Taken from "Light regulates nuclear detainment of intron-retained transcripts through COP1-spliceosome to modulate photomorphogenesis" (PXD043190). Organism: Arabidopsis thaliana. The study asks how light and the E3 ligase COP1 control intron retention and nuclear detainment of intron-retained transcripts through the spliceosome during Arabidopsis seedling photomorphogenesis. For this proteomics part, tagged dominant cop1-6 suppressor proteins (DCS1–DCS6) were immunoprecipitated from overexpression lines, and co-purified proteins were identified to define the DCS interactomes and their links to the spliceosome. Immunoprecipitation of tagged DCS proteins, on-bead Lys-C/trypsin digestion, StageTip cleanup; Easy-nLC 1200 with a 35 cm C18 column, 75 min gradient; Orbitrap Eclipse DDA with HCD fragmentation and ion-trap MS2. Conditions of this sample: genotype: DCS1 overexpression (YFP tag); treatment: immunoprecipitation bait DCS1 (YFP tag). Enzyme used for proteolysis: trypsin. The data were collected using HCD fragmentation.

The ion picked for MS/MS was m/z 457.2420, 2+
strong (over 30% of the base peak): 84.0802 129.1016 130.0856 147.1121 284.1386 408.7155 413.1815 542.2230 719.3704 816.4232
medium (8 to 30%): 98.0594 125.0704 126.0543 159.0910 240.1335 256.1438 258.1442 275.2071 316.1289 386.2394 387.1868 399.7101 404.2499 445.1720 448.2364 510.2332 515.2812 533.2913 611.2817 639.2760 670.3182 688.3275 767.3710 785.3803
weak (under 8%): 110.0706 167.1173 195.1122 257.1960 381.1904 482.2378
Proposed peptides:
* PPWEEKK: almost certain
Molecular formula: C43H64N10O12
Error: -1.2 ppm
Bonds covered: 6 of 6
Measured neutral mass: 912.469 Da
Termini: one end was not made by the enzyme
Annotated peaks: 84.0802 immonium K-NH3, 129.1016 y1-H2O, 130.0856 y1-NH3, 147.1121 y1, 159.0910 immonium W, 167.1173 a2, 195.1122 b2, 256.1438 internal PW-CO, 257.1960 y2-H2O, 258.1442 y4-H2O^2, 275.2071 y2, 284.1386 internal PW, 316.1289 internal WE, 381.1904 b3, 386.2394 y3-H2O, 387.1868 internal EEK, 399.7101 y6-H2O^2, 404.2499 y3, 408.7155 y6^2, 413.1815 internal PWE, 445.1720 internal WEE, 448.2364 prec-H2O^2, 482.2378 a4, 510.2332 b4, 515.2812 y4-H2O, 533.2913 y4, 542.2230 internal PWEE, 611.2817 a5, 639.2760 b5, 670.3182 internal PWEEK, 719.3704 y5, 767.3710 b6, 816.4232 y6